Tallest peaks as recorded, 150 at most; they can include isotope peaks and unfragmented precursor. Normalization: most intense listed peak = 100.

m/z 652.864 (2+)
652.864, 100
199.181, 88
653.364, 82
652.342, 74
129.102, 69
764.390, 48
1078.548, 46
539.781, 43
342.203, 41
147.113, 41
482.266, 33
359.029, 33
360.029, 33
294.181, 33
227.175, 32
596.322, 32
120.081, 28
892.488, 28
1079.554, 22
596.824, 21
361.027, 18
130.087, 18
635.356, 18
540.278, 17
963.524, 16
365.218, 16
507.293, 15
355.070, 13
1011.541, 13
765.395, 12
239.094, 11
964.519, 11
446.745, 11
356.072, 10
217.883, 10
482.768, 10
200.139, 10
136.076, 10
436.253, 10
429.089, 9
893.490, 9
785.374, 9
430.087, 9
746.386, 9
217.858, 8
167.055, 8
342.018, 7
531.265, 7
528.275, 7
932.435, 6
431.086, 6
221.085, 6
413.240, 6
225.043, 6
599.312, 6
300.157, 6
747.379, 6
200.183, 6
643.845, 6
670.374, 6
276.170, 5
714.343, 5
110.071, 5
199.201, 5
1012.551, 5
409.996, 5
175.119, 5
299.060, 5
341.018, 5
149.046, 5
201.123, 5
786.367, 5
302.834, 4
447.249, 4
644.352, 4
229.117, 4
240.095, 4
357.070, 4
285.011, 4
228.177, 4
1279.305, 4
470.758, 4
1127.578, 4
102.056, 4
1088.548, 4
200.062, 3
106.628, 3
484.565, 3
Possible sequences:
1. LLDAKEQAAAFK: 99%
Mods: none | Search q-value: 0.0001 | Source protein: ATP-dependent RNA helicase DHX29 (Dhx29, Q6PGC1) | Residues: 269-280 | Species: Mus musculus | Precursor neutral mass: 1303.713 Da | Order not fixed by the main ion series: none
Marked peaks:
102.056,imm E
120.081,imm F
129.102,y(1)-H2O
130.087,y(1)-NH3
147.113,y(1)
199.181,a(2)
200.139,AK internal
201.123,LD-CO internal
227.175,b(2)
228.177,b(2) M+1
229.117,LD internal
276.170,y(2)-H2O
294.181,y(2)
300.157,LDA internal
342.203,b(3)
365.218,y(3)
413.240,b(4)
436.253,y(4)
446.745,y(8)²⁺
447.249,y(8)²⁺ M+1
470.758,b(9)²⁺
482.266,y(9)²⁺
482.768,y(9)²⁺ M+1
507.293,y(5)
531.265,y(10)-NH3²⁺
539.781,y(10)²⁺
596.322,y(11)²⁺
596.824,y(11)²⁺ M+1
635.356,y(6)
652.864,parent²⁺
653.364,parent²⁺ M+1
670.374,b(6)
746.386,y(7)-H2O
764.390,y(7)
765.395,y(7) M+1
892.488,y(8)
893.490,y(8) M+1
963.524,y(9)
964.519,y(9) M+1
1011.541,b(10)
1012.551,b(10) M+1
1078.548,y(10)
1079.554,y(10) M+1

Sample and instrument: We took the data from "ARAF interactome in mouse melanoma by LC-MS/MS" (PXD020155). Species: Mus musculus. Conditions of this sample: strain: NRAS-mutated mouse melanoma cells; material: cultured melanoma cells; medium: HAM F-12 with 10% fetal bovine serum; extract: anti-ARAF immunoprecipitation, on-bead tryptic digest. Proteolytic enzyme: trypsin. The mass spectrometer used was Q Exactive HF-X, with HCD as the fragmentation method.